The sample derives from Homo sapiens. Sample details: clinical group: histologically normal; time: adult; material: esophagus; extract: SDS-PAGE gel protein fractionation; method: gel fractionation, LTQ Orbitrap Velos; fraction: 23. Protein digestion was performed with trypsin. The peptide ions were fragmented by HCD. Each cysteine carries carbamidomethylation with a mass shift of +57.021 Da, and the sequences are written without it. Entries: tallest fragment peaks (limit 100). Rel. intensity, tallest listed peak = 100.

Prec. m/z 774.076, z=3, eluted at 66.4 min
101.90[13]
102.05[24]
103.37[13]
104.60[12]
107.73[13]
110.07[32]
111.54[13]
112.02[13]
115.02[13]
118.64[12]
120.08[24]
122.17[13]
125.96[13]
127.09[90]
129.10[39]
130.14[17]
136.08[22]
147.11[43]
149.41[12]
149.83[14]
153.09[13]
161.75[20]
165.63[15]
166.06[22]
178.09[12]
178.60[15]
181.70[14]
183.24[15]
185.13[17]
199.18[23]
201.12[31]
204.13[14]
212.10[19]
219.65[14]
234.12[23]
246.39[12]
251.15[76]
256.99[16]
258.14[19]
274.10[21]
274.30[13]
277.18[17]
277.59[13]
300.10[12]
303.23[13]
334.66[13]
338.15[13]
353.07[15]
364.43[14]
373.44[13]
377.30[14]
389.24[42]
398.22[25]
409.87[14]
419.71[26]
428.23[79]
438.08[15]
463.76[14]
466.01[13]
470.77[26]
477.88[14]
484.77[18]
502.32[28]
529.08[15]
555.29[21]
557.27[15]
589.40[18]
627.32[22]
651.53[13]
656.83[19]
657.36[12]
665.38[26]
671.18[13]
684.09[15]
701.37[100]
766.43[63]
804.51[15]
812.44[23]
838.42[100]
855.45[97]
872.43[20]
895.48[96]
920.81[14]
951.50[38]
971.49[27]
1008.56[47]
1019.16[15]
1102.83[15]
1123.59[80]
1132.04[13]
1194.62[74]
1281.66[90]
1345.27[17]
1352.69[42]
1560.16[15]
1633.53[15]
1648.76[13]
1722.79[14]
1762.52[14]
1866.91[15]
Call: IHFGATGK(+43.01)LASADIETYLLEK
Confidence in the match: firm
Elemental formula: C105H166N26O33
Calculated mass: 2319.2111 Da
Neutral mass: 2319.206 Da
Stretches of unproven order: I1-H2, G4-T6, G7-K8, L19-E20
Matched peaks:
  102.05 imm. E
  110.07 imm. H
  120.08 imm. F
  129.10 y1-18
  136.08 imm. Y
  147.11 y1
  185.13 int LA
  251.15 b2
  258.14 y2-18
  274.10 int SAD
  389.24 y3
  398.22 b3
  419.71 b8-17^2
  428.23 b8^2
  484.77 b9^2
  502.32 y4
  555.29 b11-17^2
  627.32 b6
  656.83 b13^2
  665.38 y5
  766.43 y6
  838.42 b8-17
  855.45 b8
  895.48 y7
  951.50 b9-17
  1008.56 y8
  1123.59 y9
  1194.62 y10
  1281.66 y11
  1352.69 y12